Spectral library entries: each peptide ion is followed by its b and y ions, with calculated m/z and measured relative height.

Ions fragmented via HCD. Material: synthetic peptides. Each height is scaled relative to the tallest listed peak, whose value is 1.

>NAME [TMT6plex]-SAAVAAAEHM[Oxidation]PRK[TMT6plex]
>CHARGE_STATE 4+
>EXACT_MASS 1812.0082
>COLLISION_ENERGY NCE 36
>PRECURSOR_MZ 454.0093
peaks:
459.28 = 1.00 <b3>; 558.34 = 0.56 <b4>; 557.31 = 0.27 <y7²⁺>; 592.82 = 0.27 <y8²⁺>; 629.38 = 0.25 <b5>;
388.24 = 0.22 <b2>; 457.27 = 0.20 <y5²⁺>; 628.34 = 0.20 <y9²⁺>; 521.79 = 0.12 <y6²⁺>; 376.28 = 0.07 <y1>;
371.87 = 0.06 <y7³⁺>; 395.55 = 0.05 <y8³⁺>; 700.42 = 0.05 <b6>; 315.22 = 0.03 <y3²⁺>; 317.20 = 0.03 <b1>;
388.74 = 0.03 <y4²⁺>; 305.18 = 0.02 <y5³⁺>; 419.23 = 0.02 <y9³⁺>; 771.46 = 0.02 <b7>; 348.19 = 0.01 <y6³⁺>;
1037.56 = 0.01 <b9>
$$$$

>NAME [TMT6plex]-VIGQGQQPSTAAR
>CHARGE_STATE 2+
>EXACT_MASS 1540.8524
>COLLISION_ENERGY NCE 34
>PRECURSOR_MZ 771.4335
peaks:
329.24 = 1.00 <b1>; 1213.63 = 0.68 <y12>; 1100.54 = 0.59 <y11>; 442.32 = 0.49 <b2>; 940.54 = 0.48 <b7>;
602.33 = 0.40 <y6>; 175.12 = 0.31 <y1>; 627.40 = 0.26 <b4>; 915.46 = 0.22 <y9>; 812.48 = 0.20 <b6>;
499.34 = 0.16 <b3>; 1367.75 = 0.12 <b12>; 684.42 = 0.09 <b5>; 730.38 = 0.09 <y7>; 1043.52 = 0.09 <y10>;
317.19 = 0.06 <y3>; 246.16 = 0.05 <y2>; 858.44 = 0.05 <y8>; 1296.71 = 0.05 <b11>; 418.24 = 0.04 <y4>;
1124.63 = 0.03 <b9>; 1225.67 = 0.03 <b10>; 505.27 = 0.02 <y5>
$$$$

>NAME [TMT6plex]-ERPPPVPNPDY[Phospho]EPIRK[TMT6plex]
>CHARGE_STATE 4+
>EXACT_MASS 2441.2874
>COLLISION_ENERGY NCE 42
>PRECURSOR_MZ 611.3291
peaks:
403.74 = 1.00 <b5²⁺>; 371.76 = 0.94 <y4²⁺>; 663.84 = 0.91 <y8²⁺>; 453.27 = 0.83 <b6²⁺>; 558.82 = 0.82 <b8²⁺>;
664.86 = 0.82 <b10²⁺>; 557.80 = 0.80 <y6²⁺>; 376.28 = 0.55 <y1>; 769.38 = 0.54 <y10²⁺>; 248.18 = 0.40 <y4³⁺>;
355.21 = 0.37 <b4²⁺>; 720.86 = 0.26 <y9²⁺>; 359.21 = 0.25 <b1>; 905.54 = 0.22 <b6>; 501.80 = 0.21 <b7²⁺>;
436.28 = 0.18 <y5²⁺>; 258.16 = 0.15 <b2²⁺>; 615.31 = 0.15 <y7²⁺>; 266.69 = 0.12 <y2²⁺>; 442.89 = 0.12 <y8³⁺>;
306.69 = 0.11 <b3²⁺>; 850.90 = 0.08 <b12²⁺>; 610.98 = 0.07 <y13³⁺>; 742.51 = 0.07 <y4>; 786.38 = 0.06 <b11²⁺>;
1116.64 = 0.06 <b8>; 1326.67 = 0.06 <y8>; 532.38 = 0.05 <y2>; 806.47 = 0.05 <b5>; 323.23 = 0.04 <y3²⁺>;
643.33 = 0.04 <y14³⁺>; 915.97 = 0.04 <y13²⁺>; 818.92 = 0.03 <y11²⁺>; 1114.59 = 0.03 <y6>; 513.26 = 0.02 <y10³⁺>;
612.37 = 0.02 <b3>; 689.68 = 0.02 <b15³⁺>; 871.56 = 0.02 <y5>; 1229.61 = 0.02 <y7>; 1537.76 = 0.02 <y10>
$$$$

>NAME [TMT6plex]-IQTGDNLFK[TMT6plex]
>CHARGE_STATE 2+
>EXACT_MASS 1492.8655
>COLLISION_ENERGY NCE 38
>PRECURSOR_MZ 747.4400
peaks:
343.25 = 1.00 <b1>; 376.28 = 0.81 <y1>; 744.41 = 0.63 <b5>; 471.31 = 0.58 <b2>; 523.34 = 0.57 <y2>;
750.47 = 0.55 <y4>; 858.45 = 0.37 <b6>; 572.36 = 0.18 <b3>; 922.52 = 0.18 <y6>; 971.54 = 0.18 <b7>;
636.43 = 0.17 <y3>; 1023.57 = 0.17 <y7>; 1151.63 = 0.14 <y8>; 1118.60 = 0.12 <b8>; 629.38 = 0.08 <b4>;
865.50 = 0.05 <y5>
$$$$

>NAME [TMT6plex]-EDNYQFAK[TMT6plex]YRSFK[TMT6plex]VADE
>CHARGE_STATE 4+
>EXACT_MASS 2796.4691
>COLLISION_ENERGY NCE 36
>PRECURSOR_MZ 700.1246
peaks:
588.28 = 1.00 <b3>; 474.24 = 0.57 <b2>; 775.42 = 0.46 <y15³⁺>; 751.35 = 0.40 <b4>; 960.04 = 0.26 <y12²⁺>;
879.40 = 0.23 <b5>; 359.21 = 0.20 <b1>; 727.89 = 0.20 <b8²⁺>; 886.51 = 0.20 <y11²⁺>; 591.98 = 0.17 <b10³⁺>;
737.41 = 0.17 <y14³⁺>; 813.76 = 0.17 <y16³⁺>; 1024.55 = 0.17 <y7>; 672.36 = 0.14 <y9²⁺>; 263.09 = 0.11 <y2>;
640.36 = 0.11 <y12³⁺>; 148.06 = 0.09 <y1>; 591.34 = 0.09 <y11³⁺>; 670.02 = 0.09 <b12³⁺>; 790.45 = 0.09 <y5>;
937.52 = 0.09 <y6>; 1024.07 = 0.09 <y13²⁺>; 567.66 = 0.06 <y10³⁺>; 683.05 = 0.06 <y13³⁺>; 809.42 = 0.06 <b9²⁺>;
620.99 = 0.03 <b11³⁺>
$$$$